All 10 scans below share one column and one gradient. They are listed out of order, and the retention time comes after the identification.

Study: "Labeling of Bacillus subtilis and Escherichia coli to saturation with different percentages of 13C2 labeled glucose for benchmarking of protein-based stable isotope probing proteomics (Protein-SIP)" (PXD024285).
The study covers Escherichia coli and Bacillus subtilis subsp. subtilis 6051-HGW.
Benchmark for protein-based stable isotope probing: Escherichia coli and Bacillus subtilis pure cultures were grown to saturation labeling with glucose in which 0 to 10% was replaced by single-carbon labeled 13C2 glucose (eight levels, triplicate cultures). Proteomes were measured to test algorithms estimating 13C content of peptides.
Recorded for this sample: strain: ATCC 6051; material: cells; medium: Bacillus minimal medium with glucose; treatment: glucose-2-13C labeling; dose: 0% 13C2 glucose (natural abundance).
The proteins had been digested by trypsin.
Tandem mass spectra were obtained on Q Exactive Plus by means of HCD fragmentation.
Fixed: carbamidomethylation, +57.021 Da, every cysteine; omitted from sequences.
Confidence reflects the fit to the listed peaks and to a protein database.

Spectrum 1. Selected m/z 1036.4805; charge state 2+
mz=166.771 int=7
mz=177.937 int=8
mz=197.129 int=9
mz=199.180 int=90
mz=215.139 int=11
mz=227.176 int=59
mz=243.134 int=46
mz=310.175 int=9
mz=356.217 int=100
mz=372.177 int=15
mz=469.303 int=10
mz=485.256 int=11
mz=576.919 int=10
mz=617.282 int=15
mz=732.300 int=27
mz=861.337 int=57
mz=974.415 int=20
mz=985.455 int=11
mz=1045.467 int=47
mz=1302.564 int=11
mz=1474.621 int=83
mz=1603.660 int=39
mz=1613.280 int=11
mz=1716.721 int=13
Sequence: LIELEGDEQALEDCFYK (0.99)
Fragment ions:
m/z 310.175: y2
m/z 617.282: y4
m/z 732.300: y5
m/z 861.337: y6
m/z 974.415: y7
m/z 1045.467: y8
m/z 1302.564: y10
m/z 1474.621: y12
m/z 1603.660: y13
m/z 1716.721: y14
m/z 227.176: b2
m/z 356.217: b3
m/z 469.303: b4
m/z 199.180: a2
m/z 215.139: int. IE-CO
m/z 243.134: int. IE
m/z 372.177: int. ELE
Elution time: 96.9 minutes

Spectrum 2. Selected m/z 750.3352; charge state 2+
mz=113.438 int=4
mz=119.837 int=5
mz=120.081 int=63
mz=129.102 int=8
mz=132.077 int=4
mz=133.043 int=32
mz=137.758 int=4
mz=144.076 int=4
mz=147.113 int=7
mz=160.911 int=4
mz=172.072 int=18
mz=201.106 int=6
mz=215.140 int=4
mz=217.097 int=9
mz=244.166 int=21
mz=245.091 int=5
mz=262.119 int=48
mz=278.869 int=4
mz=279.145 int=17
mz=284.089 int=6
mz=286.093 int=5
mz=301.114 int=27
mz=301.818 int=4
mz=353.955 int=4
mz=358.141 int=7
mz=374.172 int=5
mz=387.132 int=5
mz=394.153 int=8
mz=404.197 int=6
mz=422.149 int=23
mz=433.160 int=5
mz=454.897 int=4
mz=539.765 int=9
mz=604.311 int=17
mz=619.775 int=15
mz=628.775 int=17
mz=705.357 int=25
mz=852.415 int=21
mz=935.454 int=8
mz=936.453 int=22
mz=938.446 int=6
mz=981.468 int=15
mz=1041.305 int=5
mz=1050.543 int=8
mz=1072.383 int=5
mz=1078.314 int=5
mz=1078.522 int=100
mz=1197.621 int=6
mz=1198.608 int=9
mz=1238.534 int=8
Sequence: FNCPEFTSLCPK (0.99)
Fragment ions:
m/z 147.113: y1
m/z 244.166: y2
m/z 404.197: y3
m/z 604.311: y5
m/z 705.357: y6
m/z 981.468: y8
m/z 1078.522: y9
m/z 539.765: y9^2
m/z 619.775: y10^2
m/z 262.119: b2
m/z 422.149: b3
m/z 129.102: y1-H2O
m/z 245.091: b2-NH3
m/z 394.153: a3
m/z 374.172: int. PEF
m/z 387.132: int. CPE
m/z 120.081: F immonium
m/z 133.043: C(cam) immonium
Elution time: 75.6 minutes

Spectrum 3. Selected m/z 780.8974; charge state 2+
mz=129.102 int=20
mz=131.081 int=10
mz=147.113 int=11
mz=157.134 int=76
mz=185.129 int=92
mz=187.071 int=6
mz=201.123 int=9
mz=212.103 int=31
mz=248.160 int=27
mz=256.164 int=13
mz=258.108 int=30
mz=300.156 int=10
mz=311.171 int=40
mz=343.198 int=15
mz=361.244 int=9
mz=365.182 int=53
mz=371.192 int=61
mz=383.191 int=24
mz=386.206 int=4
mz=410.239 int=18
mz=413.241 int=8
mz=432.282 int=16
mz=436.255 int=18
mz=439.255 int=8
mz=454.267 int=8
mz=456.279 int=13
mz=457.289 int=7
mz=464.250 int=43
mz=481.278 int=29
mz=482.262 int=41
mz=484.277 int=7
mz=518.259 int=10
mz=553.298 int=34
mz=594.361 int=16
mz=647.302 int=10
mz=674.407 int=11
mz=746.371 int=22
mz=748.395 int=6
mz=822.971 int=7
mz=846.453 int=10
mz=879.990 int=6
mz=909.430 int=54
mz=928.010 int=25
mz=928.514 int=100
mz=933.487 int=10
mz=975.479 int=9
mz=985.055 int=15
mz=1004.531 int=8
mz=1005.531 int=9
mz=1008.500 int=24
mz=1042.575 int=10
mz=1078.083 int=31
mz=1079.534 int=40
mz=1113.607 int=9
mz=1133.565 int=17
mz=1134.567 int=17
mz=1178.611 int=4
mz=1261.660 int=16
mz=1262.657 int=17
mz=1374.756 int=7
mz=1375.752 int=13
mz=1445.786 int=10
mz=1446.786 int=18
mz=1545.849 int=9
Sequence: (-17.03)-QIGTVAVYVEDQQK (0.99)
Fragment ions:
m/z 147.113: y1
m/z 518.259: y4
m/z 647.302: y5
m/z 746.371: y6
m/z 909.430: y7
m/z 1008.500: y8
m/z 1079.534: y9
m/z 1178.611: y10
m/z 383.191: b4
m/z 482.262: b5
m/z 553.298: b6
m/z 129.102: y1-H2O
m/z 386.206: y3-NH3
m/z 1261.660: y11-H2O
m/z 365.182: b4-H2O
m/z 464.250: b5-H2O
m/z 454.267: a5
m/z 1262.657: y11-H2O isotope
Elution time: 96.5 minutes

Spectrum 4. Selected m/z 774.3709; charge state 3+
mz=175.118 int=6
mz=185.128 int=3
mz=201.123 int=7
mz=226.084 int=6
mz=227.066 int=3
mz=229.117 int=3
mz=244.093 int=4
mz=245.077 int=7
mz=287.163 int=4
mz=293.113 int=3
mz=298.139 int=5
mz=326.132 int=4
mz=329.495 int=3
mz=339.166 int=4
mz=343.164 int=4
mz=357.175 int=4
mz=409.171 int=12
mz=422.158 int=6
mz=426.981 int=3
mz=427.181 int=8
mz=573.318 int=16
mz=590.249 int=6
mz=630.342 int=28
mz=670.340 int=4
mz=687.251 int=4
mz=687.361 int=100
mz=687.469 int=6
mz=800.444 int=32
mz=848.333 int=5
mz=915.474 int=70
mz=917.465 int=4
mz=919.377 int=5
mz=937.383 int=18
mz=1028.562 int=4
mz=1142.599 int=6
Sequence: EDVTYEEAIENIDIGGPGMLR (0.99)
Fragment ions:
m/z 175.118: y1
m/z 573.318: y5
m/z 287.163: y5^2
m/z 630.342: y6
m/z 687.361: y7
m/z 800.444: y8
m/z 915.474: y9
m/z 1028.562: y10
m/z 1142.599: y11
m/z 245.077: b2
m/z 937.383: b8
m/z 670.340: y7-NH3
m/z 227.066: b2-H2O
m/z 326.132: b3-H2O
m/z 427.181: b4-H2O
m/z 590.249: b5-H2O
m/z 848.333: b7-H2O
m/z 919.377: b8-H2O
m/z 185.128: int. AI
m/z 201.123: int. VT
m/z 226.084: int. EN-H2O
m/z 229.117: int. ID
m/z 244.093: int. EN
m/z 293.113: int. YE
m/z 339.166: int. IEN-H2O
m/z 343.164: int. NID
m/z 357.175: int. IEN
m/z 422.158: int. YEE
Elution time: 106.3 minutes

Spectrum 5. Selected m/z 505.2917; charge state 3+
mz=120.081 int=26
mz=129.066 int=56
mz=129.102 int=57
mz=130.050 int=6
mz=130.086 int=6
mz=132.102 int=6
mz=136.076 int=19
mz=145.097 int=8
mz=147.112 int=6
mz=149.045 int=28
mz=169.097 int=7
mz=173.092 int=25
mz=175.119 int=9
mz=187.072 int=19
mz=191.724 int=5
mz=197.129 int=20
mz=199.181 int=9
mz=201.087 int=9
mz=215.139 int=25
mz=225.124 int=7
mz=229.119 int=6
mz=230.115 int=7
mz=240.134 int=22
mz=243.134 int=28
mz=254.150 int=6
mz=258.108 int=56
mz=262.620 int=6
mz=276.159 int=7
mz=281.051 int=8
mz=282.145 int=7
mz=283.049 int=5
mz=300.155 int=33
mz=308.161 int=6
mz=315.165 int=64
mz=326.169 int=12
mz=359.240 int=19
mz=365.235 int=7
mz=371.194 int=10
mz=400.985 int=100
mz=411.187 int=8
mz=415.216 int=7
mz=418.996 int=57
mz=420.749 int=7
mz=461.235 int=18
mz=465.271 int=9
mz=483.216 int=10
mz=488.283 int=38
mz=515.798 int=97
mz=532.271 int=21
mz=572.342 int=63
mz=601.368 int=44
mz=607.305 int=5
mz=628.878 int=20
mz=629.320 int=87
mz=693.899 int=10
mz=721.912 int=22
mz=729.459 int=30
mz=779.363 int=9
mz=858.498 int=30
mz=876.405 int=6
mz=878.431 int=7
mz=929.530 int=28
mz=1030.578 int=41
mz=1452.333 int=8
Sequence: AGELITAEKIELAR (0.99)
Fragment ions:
m/z 175.119: y1
m/z 359.240: y3
m/z 488.283: y4
m/z 601.368: y5
m/z 729.459: y6
m/z 365.235: y6^2
m/z 858.498: y7
m/z 929.530: y8
m/z 465.271: y8^2
m/z 1030.578: y9
m/z 515.798: y9^2
m/z 572.342: y10^2
m/z 628.878: y11^2
m/z 721.912: y13^2
m/z 129.066: b2
m/z 258.108: b3
m/z 371.194: b4
m/z 420.749: y7-H2O^2
m/z 230.115: a3
m/z 145.097: int. TA-CO
m/z 173.092: int. TA
m/z 187.072: int. GE
m/z 197.129: int. IT-H2O
m/z 215.139: int. IT
m/z 225.124: int. EL-H2O
m/z 243.134: int. EL
m/z 415.216: int. ITAE
Likely co-fragmented peptide: EAVEITEIPAANEK [z=3] - y1 147.112, b2 201.087, b3 300.155, y4 461.235, y5 532.271, y6 629.320
Elution time: 68.5 minutes

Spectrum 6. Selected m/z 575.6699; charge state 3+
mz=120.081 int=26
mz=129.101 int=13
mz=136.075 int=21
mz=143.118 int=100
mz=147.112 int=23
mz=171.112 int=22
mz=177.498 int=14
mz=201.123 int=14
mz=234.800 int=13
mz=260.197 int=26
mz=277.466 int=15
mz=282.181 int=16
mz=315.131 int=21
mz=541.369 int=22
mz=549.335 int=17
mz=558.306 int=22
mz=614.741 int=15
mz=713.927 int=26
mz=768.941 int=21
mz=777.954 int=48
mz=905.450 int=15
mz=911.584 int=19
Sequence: AVQSLEWEKIPAIIK (0.99)
Fragment ions:
m/z 147.112: y1
m/z 260.197: y2
m/z 541.369: y5
m/z 911.584: y8
m/z 549.335: y9^2
m/z 713.927: y12^2
m/z 777.954: y13^2
m/z 171.112: b2
m/z 129.101: y1-H2O
m/z 768.941: y13-H2O^2
m/z 143.118: a2
m/z 201.123: int. SL
m/z 282.181: int. IPA
Elution time: 85.6 minutes

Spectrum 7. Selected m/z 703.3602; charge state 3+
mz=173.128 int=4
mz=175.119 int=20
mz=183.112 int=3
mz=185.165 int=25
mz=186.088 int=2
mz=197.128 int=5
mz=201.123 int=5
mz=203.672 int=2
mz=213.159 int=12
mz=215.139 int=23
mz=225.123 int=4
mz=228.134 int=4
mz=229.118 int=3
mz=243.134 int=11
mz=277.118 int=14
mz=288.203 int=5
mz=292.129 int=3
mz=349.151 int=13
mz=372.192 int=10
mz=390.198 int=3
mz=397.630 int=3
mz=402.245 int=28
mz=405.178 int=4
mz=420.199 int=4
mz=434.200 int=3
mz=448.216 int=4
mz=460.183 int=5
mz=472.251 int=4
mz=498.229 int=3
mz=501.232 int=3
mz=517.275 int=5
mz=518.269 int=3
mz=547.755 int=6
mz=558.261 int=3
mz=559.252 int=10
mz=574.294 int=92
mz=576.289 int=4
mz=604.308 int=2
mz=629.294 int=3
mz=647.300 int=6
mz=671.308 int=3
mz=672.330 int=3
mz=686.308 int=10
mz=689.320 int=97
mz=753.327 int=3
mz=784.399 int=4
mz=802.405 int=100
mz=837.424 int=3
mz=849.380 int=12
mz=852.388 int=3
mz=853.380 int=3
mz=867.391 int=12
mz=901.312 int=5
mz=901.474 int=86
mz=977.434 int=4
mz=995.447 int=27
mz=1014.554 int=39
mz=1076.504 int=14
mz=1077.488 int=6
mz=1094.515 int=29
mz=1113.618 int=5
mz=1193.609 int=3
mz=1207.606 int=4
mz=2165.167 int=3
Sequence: ELFEQGYQVIVLDGDNIR (0.99)
Fragment ions:
m/z 175.119: y1
m/z 288.203: y2
m/z 402.245: y3
m/z 517.275: y4
m/z 574.294: y5
m/z 689.320: y6
m/z 802.405: y7
m/z 901.474: y8
m/z 1014.554: y9
m/z 1113.618: y10
m/z 243.134: b2
m/z 390.198: b3
m/z 647.300: b5
m/z 867.391: b7
m/z 995.447: b8
m/z 1094.515: b9
m/z 1207.606: b10
m/z 671.308: y6-H2O
m/z 784.399: y7-H2O
m/z 225.123: b2-H2O
m/z 372.192: b3-H2O
m/z 501.232: b4-H2O
m/z 629.294: b5-H2O
m/z 686.308: b6-H2O
m/z 849.380: b7-H2O
m/z 977.434: b8-H2O
m/z 1076.504: b9-H2O
m/z 1077.488: b9-NH3
m/z 215.139: a2
m/z 185.165: int. VI-CO
m/z 186.088: int. QG
m/z 201.123: int. LD-CO
m/z 213.159: int. VI
m/z 228.134: int. QV
m/z 229.118: int. LD
m/z 277.118: int. FE
m/z 292.129: int. YQ
m/z 349.151: int. QGY
m/z 405.178: int. FEQ
m/z 448.216: int. GYQV
Elution time: 102.9 minutes

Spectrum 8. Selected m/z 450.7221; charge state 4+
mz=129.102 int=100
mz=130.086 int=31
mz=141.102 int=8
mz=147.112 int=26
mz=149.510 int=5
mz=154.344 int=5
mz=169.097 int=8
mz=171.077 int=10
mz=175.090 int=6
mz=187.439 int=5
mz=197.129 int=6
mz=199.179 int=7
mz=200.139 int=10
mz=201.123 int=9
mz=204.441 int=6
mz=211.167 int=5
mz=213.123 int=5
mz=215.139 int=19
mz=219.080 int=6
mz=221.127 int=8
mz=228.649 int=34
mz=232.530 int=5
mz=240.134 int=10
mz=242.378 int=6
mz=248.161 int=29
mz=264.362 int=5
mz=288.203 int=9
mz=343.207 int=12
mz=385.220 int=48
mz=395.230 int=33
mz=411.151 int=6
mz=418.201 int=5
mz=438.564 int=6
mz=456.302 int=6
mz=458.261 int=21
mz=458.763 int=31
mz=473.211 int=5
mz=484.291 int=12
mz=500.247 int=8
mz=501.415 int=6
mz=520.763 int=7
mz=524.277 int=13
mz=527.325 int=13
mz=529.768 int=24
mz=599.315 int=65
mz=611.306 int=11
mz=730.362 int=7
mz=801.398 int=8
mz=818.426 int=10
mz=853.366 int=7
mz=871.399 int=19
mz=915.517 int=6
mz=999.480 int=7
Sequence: IRDVDMAKEMSEFTK (0.99)
Fragment ions:
m/z 147.112: y1
m/z 248.161: y2
m/z 395.230: y3
m/z 524.277: y4
m/z 611.306: y5
m/z 871.399: y7
m/z 999.480: y8
m/z 500.247: y8^2
m/z 385.220: b3
m/z 484.291: b4
m/z 599.315: b5
m/z 730.362: b6
m/z 801.398: b7
m/z 529.768: b9^2
m/z 129.102: y1-H2O
m/z 130.086: y1-NH3
m/z 853.366: y7-H2O
m/z 520.763: b9-H2O^2
m/z 200.139: int. AK
m/z 219.080: int. MS
Elution time: 67.5 minutes

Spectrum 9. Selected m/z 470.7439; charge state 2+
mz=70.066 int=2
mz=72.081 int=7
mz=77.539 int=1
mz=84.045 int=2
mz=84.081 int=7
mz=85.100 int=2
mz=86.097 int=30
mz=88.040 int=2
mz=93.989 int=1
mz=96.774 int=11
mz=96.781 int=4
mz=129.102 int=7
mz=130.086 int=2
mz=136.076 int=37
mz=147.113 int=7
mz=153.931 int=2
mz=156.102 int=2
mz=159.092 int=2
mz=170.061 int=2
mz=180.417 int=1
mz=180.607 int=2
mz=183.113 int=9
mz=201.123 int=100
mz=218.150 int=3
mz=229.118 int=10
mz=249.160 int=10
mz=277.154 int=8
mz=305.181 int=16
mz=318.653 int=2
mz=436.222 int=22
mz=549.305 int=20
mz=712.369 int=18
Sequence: DLYLMSAK (0.99)
Fragment ions:
m/z 147.113: y1
m/z 218.150: y2
m/z 305.181: y3
m/z 436.222: y4
m/z 549.305: y5
m/z 712.369: y6
m/z 229.118: b2
m/z 129.102: y1-H2O
m/z 130.086: y1-NH3
m/z 88.040: a1
m/z 201.123: a2
m/z 249.160: int. LY-CO
m/z 277.154: int. LY
m/z 84.081: K-NH3 immonium
m/z 86.097: L/I immonium
m/z 136.076: Y immonium
Elution time: 72.3 minutes

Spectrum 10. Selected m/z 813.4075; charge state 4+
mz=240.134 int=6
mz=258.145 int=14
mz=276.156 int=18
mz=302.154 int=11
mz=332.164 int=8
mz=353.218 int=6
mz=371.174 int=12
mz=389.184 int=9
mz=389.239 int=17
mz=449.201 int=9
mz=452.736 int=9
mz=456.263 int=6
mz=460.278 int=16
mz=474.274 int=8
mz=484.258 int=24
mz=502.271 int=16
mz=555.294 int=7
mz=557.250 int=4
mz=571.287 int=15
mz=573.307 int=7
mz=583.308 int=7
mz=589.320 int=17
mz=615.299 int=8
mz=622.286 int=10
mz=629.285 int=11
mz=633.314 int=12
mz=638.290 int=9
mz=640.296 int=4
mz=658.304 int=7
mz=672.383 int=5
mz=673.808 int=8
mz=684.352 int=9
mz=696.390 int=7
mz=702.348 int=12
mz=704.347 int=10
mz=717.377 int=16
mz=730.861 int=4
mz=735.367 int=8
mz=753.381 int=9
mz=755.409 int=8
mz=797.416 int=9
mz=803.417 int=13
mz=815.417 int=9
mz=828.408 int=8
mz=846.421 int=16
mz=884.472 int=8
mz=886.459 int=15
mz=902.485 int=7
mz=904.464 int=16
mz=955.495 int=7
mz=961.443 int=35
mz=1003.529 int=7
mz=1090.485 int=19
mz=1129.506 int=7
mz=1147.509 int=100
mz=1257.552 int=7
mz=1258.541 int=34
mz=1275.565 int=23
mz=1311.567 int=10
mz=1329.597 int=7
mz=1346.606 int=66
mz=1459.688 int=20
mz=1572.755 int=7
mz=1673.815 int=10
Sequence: SIMGLMSLAVSTGTEVTLIAQGEDEQEALEK (0.99)
Fragment ions:
m/z 276.156: y2
m/z 389.239: y3
m/z 460.278: y4
m/z 589.320: y5
m/z 717.377: y6
m/z 846.421: y7
m/z 961.443: y8
m/z 1090.485: y9
m/z 1147.509: y10
m/z 1275.565: y11
m/z 638.290: y11^2
m/z 1346.606: y12
m/z 673.808: y12^2
m/z 1459.688: y13
m/z 1572.755: y14
m/z 1673.815: y15
m/z 332.164: b3
m/z 389.184: b4
m/z 502.271: b5
m/z 633.314: b6
m/z 904.464: b9
m/z 1003.529: b10
m/z 258.145: y2-H2O
m/z 828.408: y7-H2O
m/z 1129.506: y10-H2O
m/z 1257.552: y11-H2O
m/z 1258.541: y11-NH3
m/z 629.285: y11-H2O^2
m/z 1329.597: y12-NH3
m/z 371.174: b4-H2O
m/z 484.258: b5-H2O
m/z 615.299: b6-H2O
m/z 815.417: b8-H2O
m/z 886.459: b9-H2O
m/z 474.274: a5
m/z 302.154: int. IMG
Elution time: 122.5 minutes